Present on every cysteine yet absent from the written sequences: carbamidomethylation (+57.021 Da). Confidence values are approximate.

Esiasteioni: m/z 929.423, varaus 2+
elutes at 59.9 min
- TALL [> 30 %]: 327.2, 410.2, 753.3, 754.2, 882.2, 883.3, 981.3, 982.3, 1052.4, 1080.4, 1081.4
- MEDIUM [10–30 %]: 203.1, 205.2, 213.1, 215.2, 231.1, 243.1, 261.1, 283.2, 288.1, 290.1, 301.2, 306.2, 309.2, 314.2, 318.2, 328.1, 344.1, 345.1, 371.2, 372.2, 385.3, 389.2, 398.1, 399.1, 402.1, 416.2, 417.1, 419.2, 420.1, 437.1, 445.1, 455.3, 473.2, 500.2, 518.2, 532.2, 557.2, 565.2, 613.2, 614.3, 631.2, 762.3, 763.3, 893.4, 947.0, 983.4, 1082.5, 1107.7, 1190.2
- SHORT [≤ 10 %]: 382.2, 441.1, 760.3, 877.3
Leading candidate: ETNAFSEWMTELTNGK
Match confidence: high
Not ruled out: nothing close
Formula: C80H120N20O29S; Intensity explained: 18%; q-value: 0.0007; Protein: IMPACT family member YvyE (yvyE, P32437); Location: 180-195; Residues the ladder does not order: E1-T2, F5-W8, M9-E11, N14-K16
Fragment assignments:
203.1	a(2)
213.1	b(2)-H2O
231.1	b(2)
318.2	y(3)
327.2	b(3)-H2O
345.1	b(3)
398.1	b(4)-H2O
416.2	b(4)
419.2	y(4)
532.2	y(5)
762.3	b(7)-NH3 or y(7)
893.4	y(8)

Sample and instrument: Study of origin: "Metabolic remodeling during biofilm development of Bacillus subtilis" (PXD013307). Source species: Bacillus subtilis subsp. subtilis NCIB 3610 = ATCC 6051 = DSM 10. Sample conditions: strain: NCIB 3610; material: pellicle biofilm cells; time: 28 h. Enzymatic digestion was performed using trypsin. Fragmented using HCD. Fragments were measured at unit resolution, so match them within 0.5 m/z.